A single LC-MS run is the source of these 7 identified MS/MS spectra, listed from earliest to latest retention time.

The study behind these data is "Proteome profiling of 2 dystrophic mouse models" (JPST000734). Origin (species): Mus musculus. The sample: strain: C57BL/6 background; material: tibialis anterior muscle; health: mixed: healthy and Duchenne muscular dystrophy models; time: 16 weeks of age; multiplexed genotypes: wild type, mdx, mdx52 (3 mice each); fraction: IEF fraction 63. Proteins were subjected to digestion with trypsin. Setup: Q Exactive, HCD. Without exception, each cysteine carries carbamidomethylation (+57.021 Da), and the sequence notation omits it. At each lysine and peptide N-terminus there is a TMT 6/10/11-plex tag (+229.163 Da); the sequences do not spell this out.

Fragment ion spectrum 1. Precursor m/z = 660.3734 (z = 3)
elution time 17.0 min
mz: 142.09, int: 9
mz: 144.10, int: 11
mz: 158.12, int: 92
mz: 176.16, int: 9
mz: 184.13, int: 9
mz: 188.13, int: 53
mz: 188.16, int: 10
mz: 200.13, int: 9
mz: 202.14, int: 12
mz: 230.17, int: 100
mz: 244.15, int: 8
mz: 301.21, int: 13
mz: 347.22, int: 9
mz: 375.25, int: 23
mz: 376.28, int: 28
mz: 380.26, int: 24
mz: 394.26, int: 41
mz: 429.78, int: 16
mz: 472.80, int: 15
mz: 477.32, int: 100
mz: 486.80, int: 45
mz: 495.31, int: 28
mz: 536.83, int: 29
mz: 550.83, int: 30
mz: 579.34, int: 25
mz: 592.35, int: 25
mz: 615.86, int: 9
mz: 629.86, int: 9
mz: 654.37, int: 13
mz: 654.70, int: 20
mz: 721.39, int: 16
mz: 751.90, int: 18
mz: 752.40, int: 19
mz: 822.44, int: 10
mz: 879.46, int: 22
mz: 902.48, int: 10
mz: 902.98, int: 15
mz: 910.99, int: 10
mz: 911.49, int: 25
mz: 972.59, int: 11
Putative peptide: AKEANQGTEDTK
Confidence in the match: 99%
Calculated mass: 1978.0940 Da; Error: +2.2 ppm; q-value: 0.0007; Organism: Mus musculus
Ion assignments: y2 477.32 | tag ion 230.17 | b5++ 486.80 | b3++ 394.26 | b6++ 550.83 | y1 376.28 | y3 592.35 | b7++ 579.34 | y6 879.46 | precursor-NH3+++ 654.70 | b10++ isotope 752.40 | b10++ 751.90 | b4++ 429.78 | y4 721.39 | precursor-H2O+++ 654.37 | b1 301.21 | b5 972.59 | y5 822.44 | b8++ 629.86

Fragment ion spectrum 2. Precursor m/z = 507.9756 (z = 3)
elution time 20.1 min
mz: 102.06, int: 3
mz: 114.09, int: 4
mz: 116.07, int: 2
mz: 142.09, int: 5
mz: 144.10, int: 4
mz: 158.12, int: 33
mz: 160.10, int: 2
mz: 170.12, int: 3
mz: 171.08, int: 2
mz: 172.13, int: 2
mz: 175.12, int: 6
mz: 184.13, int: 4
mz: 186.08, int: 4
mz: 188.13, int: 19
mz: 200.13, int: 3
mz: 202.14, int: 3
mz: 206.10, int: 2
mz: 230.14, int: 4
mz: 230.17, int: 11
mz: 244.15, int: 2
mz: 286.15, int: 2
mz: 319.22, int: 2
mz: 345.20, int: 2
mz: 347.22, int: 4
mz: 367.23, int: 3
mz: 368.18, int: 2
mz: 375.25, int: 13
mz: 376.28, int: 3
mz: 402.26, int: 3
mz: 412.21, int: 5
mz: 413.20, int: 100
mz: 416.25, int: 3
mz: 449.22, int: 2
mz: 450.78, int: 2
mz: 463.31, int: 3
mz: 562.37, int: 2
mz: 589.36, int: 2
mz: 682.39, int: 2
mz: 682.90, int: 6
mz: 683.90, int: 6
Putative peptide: DKEVESK
Confidence in the match: 90%
Calculated mass: 1520.9019 Da; Error: +2.0 ppm; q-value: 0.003; Organism: Mus musculus
Ion assignments: tag ion 230.17 | y2 463.31 | imm(E) 102.06 | b3++ 416.25 | y1 376.28 | y6++ 589.36 | b1 345.20

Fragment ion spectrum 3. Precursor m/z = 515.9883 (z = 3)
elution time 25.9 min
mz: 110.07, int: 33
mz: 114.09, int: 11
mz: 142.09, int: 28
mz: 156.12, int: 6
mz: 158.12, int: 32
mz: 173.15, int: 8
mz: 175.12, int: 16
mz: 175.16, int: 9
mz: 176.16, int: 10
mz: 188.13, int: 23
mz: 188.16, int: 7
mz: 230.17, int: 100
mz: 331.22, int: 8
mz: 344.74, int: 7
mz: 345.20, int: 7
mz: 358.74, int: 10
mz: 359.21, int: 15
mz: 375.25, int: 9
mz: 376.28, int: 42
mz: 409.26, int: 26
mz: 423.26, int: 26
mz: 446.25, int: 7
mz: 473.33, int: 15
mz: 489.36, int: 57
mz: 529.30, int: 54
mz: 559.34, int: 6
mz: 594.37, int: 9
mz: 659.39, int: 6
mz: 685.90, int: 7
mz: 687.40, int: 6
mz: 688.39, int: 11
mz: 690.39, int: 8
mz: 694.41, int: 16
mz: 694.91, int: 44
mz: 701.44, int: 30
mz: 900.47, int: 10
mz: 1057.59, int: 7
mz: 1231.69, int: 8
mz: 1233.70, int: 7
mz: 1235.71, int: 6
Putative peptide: EKEPDLK
Confidence in the match: 98%
Calculated mass: 1544.9382 Da; Error: +3.1 ppm; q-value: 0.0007; Organism: Mus musculus
Ion assignments: tag ion 230.17 | y2 489.36 | b5++ 529.30 | y1 376.28 | y4 701.44 | b3++ 423.26 | b1 359.21 | b2++ 358.74 | y6++ 594.37 | a1 331.22 | b5 1057.59

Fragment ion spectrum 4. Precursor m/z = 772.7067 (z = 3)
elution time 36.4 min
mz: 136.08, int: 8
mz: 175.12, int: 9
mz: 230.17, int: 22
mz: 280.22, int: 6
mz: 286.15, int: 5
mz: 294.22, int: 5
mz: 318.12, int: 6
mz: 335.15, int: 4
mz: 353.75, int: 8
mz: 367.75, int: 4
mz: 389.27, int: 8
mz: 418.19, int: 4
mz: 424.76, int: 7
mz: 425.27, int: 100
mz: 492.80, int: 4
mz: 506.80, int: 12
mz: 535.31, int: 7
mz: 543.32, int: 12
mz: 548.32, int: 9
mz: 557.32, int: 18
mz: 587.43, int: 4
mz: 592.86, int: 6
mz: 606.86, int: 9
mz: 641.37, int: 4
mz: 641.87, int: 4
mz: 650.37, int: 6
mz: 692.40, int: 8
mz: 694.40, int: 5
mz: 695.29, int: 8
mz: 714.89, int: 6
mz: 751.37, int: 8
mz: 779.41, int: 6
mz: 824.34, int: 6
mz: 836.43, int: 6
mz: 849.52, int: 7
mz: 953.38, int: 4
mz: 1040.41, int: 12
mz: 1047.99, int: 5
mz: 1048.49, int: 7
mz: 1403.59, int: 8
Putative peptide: KFDYTVSEENYM[+15.9949]CR
Confidence in the match: 99%
Calculated mass: 2315.0968 Da; Error: +0.6 ppm; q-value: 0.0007; Organism: Mus musculus
Ion assignments: b3++ 425.27 | tag ion 230.17 | b5++ 557.32 | y8-CH4SO 1040.41 | b4++ 506.80 | y1 175.12 | b6++ 606.86 | b5-H2O++ 548.32 | imm(Y) 136.08 | y5-CH4SO 695.29 | precursor-CH4SO+++ 751.37 | y11-CH4SO 1403.59 | b3 849.52 | b9++ 779.41 | y2-NH3 318.12 | y6-CH4SO 824.34 | b7++ 650.37 | b8++ 714.89 | b10++ 836.43 | b1++ 294.22 | b7-H2O++ isotope 641.87 | b7-H2O++ 641.37 | y2 335.15 | b1 587.43 | y7-CH4SO 953.38 | b2++ 367.75 | y3-CH4SO 418.19

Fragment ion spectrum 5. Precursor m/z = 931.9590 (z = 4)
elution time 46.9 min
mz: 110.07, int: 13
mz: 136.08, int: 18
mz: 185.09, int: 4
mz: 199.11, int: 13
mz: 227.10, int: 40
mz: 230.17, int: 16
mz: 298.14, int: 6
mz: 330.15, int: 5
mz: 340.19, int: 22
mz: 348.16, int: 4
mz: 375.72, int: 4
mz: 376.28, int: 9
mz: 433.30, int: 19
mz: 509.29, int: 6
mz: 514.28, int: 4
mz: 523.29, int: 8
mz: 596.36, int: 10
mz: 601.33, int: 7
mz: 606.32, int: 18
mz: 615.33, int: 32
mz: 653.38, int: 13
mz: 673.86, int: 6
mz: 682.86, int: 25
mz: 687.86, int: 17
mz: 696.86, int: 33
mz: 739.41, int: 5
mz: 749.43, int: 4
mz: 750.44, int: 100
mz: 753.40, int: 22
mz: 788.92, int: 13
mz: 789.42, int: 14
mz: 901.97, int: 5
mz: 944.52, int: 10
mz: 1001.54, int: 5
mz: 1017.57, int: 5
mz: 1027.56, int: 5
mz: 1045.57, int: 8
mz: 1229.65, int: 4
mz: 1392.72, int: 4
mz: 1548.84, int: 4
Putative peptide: LREVCGTPSYLAPEIIQCSM[+15.9949]DDGHPGYGK
Confidence in the match: 90%
Calculated mass: 3723.8101 Da; Error: -0.9 ppm; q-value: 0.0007; Organism: Mus musculus
Ion assignments: y5 750.44 | int PE 227.10 | b10++ 696.86 | b9++ 615.33 | int PEI 340.19 | b11++ 753.40 | y2 433.30 | b9-H2O++ 606.32 | imm(Y) 136.08 | b10-H2O++ 687.86 | tag ion 230.17 | b12++ isotope 789.42 | int TP 199.11 | b12++ 788.92 | imm(H) 110.07 | y4 653.38 | b6 944.52 | y3 596.36 | y1 376.28 | b7++ 523.29 | b7 1045.57 | int APE 298.14 | int PSY-H2O 330.15 | b14++ 901.97 | a7 1017.57 | b7-H2O 1027.56 | b7-H2O++ 514.28 | int PSY 348.16 | int PS 185.09 | y5++ 375.72 | b10 1392.72 | b9 1229.65

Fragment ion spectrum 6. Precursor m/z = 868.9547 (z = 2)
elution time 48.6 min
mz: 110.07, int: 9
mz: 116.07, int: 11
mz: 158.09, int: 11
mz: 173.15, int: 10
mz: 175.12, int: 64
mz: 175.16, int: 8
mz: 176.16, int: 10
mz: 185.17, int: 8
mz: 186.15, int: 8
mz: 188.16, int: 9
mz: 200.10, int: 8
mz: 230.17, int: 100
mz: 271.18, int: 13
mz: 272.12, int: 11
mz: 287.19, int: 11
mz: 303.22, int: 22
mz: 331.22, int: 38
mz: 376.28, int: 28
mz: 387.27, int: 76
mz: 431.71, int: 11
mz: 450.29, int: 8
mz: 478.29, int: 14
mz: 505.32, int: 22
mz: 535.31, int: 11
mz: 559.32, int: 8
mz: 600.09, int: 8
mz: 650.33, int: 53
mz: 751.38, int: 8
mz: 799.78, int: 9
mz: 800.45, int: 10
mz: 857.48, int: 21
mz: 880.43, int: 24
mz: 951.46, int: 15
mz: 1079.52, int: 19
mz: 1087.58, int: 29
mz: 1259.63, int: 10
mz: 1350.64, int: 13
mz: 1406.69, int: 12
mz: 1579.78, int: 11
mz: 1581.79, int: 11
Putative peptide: TFGDTEAQVGDVLR
Confidence in the match: 99%
Calculated mass: 1735.8944 Da; Error: +0.3 ppm; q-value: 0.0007; Organism: Mus musculus
Ion assignments: tag ion 230.17 | y3 387.27 | y1 175.12 | b4 650.33 | b1 331.22 | y10 1087.58 | b6 880.43 | a1 303.22 | y8 857.48 | b8 1079.52 | b7 951.46 | b2 478.29 | y2-NH3 271.18 | b11 1350.64 | y13 1406.69 | y1-NH3 158.09 | b3 535.31 | int VGD 272.12 | y12 1259.63 | y5 559.32 | b5 751.38 | a2 450.29 | int AQ 200.10

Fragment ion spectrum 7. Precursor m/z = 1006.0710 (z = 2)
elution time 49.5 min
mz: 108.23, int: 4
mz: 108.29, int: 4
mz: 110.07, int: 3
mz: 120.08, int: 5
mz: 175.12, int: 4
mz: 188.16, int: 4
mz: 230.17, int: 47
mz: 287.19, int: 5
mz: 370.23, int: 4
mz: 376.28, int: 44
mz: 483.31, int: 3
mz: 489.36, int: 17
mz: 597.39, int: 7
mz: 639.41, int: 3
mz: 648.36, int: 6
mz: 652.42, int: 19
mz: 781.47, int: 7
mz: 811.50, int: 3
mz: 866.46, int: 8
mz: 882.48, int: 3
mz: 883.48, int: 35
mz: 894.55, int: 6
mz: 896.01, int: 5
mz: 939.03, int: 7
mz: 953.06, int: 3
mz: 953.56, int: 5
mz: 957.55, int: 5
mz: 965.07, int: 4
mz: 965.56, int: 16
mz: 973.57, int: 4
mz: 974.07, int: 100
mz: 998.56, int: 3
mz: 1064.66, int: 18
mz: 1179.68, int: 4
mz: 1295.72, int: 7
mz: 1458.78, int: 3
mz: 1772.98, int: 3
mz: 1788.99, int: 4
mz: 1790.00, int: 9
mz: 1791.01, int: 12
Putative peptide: GM[+15.9949]LREDAVLEYLK
Confidence in the match: 99%
Calculated mass: 2010.1225 Da; Error: +2.4 ppm; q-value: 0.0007; Organism: Mus musculus
Ion assignments: precursor-CH4SO++ 974.07 | tag ion 230.17 | y1 376.28 | b6-CH4SO 883.48 | y3 652.42 | y7 1064.66 | y2 489.36 | b10-CH4SO 1295.72 | y4 781.47 | y5 894.55 | b1 287.19 | b2-CH4SO 370.23 | y8 1179.68 | b4-CH4SO 639.41 | b11-CH4SO 1458.78 | b3-CH4SO 483.31